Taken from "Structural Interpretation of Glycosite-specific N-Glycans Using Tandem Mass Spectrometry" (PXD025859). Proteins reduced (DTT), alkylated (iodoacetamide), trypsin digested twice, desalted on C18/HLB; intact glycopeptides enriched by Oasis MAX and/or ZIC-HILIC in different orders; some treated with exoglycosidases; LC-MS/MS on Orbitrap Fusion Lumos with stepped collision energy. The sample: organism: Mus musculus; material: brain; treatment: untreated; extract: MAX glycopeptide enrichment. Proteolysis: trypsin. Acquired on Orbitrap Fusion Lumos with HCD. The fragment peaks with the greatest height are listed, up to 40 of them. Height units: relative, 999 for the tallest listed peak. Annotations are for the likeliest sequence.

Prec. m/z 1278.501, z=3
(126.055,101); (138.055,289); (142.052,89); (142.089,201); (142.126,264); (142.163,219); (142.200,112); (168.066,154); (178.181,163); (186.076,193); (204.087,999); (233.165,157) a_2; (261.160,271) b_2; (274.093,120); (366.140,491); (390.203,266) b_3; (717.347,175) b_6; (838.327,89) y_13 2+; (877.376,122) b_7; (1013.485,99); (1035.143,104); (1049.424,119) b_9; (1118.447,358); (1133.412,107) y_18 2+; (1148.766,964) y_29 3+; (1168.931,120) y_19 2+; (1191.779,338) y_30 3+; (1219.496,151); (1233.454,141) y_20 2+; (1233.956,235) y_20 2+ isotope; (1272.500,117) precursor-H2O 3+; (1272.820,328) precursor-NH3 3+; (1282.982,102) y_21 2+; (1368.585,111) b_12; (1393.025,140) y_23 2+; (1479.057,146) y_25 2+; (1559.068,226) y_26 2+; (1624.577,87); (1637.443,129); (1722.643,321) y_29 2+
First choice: LFEPTEC(cam)GN(deam)GYVEAGEEC(cam)DC(cam)GFHVEC(cam)YGVC(cam)C(cam)K
Est. probability: 90%
Modified residues: carbamidomethylation on C7, deamidation on N9, carbamidomethylation on C18, carbamidomethylation on C20, carbamidomethylation on C26, carbamidomethylation on C30 and carbamidomethylation on C31; Intensity explained: 52%; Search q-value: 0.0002; Protein match: Disintegrin and metalloproteinase domain-containing protein 23 (Adam23, Q9R1V7); Protein positions: 496-527